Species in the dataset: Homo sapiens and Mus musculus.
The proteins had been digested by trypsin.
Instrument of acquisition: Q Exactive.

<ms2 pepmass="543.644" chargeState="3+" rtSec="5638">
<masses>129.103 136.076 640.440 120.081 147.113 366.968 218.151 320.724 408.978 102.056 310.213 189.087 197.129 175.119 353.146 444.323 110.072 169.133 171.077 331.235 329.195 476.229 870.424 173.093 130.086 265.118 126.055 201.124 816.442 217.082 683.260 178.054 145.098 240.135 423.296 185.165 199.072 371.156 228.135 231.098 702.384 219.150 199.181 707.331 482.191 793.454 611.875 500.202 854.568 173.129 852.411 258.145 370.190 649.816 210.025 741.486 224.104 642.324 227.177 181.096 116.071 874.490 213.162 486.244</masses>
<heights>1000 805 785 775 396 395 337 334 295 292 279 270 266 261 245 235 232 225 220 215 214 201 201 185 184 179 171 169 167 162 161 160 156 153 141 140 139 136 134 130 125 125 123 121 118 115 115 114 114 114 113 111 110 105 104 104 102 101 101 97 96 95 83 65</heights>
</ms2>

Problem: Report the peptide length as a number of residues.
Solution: It contains 15 residues.

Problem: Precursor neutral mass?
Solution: The calculation (m/z − 1.00728) × 3 returns 1627.910 Da.

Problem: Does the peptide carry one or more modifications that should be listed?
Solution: No, nothing to report.

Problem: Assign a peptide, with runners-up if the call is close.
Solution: ESATEEKLTPVLLAK (99%)

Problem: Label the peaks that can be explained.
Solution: 129.103 (y1-H2O), 640.440 (y6), 147.113 (y1), 218.151 (y2), 320.724 (y6^2+), 102.056 (a1), 310.213 (int(PVL)), 189.087 (a2), 444.323 (y4), 331.235 (y3), 870.424 (b8-H2O), 130.086 (y1-NH3), 201.124 (y2-NH3), 217.082 (b2), 423.296 (int(PVLL)), 199.072 (b2-H2O), 371.156 (b4-H2O), 611.875 (y11-H2O^2+), 500.202 (b5-H2O), 854.568 (y8), 741.486 (y7), 486.244 (b9-H2O^2+)

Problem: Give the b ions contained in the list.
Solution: b2.

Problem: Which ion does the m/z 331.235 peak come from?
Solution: m/z: 331.235 | Ion: y3 | Description: the last 3 residues (LAK), charge 1+